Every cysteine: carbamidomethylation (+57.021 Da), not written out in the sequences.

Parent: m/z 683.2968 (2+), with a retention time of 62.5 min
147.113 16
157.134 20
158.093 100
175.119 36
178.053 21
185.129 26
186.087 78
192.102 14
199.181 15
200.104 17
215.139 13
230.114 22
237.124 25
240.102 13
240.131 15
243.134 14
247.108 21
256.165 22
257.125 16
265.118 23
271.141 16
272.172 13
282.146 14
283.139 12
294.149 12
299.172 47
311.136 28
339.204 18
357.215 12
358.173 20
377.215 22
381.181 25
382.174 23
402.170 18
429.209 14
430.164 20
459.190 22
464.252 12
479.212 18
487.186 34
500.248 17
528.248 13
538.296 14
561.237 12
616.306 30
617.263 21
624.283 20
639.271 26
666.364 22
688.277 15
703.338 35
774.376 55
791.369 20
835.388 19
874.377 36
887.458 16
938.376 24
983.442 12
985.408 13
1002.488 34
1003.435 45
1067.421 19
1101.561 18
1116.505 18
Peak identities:
147.113,y1
294.149,y2
381.181,y3
528.248,y4
688.277,y5
938.376,y7
1067.421,y8
186.087,b2
299.172,b3
985.408,b8
464.252,y4-CH4SO
624.283,y5-CH4SO
874.377,y7-CH4SO
1116.505,y9-CH4SO
617.263,y10-H2O++
282.146,b3-NH3
158.093,a2
Peptide: NALESYCFSM(+15.99)K (almost certain)
Mods: oxidation on M10; Chemical formula: C58H88N14O20S2; Share of listed intensity explained: 33%; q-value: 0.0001; Measured neutral mass: 1364.579 Da

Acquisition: The sample was obtained from Bombyx mori. Developmental time course of the silkworm Bombyx mori covering egg, larval, pupal and adult stages, profiled by paired proteomics and 3' RNA-seq from the same whole-animal samples. Five pooled replicates per timepoint were measured by label-free single-shot proteomics to characterise stage-specific protein dynamics and compare them with transcripts and with Drosophila melanogaster. Cleavage enzyme: trypsin. Mass spectrometer Orbitrap Exploris 480, fragmentation HCD.